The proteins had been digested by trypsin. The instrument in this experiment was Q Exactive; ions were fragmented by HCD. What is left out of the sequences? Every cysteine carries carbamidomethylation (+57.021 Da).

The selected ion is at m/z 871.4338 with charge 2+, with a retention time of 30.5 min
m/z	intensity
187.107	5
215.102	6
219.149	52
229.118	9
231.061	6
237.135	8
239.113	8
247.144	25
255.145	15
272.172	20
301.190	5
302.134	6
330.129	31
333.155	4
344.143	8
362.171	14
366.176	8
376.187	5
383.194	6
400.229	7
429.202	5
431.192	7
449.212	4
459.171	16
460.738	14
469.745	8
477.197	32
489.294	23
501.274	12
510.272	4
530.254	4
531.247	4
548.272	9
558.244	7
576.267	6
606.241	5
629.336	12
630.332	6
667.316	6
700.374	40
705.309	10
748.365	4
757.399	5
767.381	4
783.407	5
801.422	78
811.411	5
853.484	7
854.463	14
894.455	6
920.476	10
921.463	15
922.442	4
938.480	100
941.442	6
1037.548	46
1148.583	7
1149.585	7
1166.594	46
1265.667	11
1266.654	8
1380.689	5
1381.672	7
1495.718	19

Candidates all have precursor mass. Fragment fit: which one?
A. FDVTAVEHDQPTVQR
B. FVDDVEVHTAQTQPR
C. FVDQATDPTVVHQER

The answer is B.

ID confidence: 99%
Peak labels: int. VD-CO 187.11, int. VD 215.10, a2 219.15, int. VE 229.12, int. DD 231.06, int. VH 237.14, int. HT 239.11, b2 247.14, y2-NH3 255.15, y2 272.17, int. VDD 330.13, int. DVE 344.14, b3 362.17, int. EVH 366.18, y3 400.23, int. DDVE 459.17, y8-H2O²⁺ 460.74, y8²⁺ 469.75, b4 477.20, y4 501.27, y9-H2O²⁺ 510.27, a5 548.27, b5 576.27, y5 629.34, y6 700.37, b6 705.31, y13²⁺ 748.37, y7-H2O 783.41, y7 801.42, y8-H2O 920.48, y8-NH3 921.46, y8 938.48, b8 941.44, y9 1037.55, y10-H2O 1148.58, y10-H2O iso1 1149.59, y10 1166.59, y11 1265.67, y12 1380.69, y13 1495.72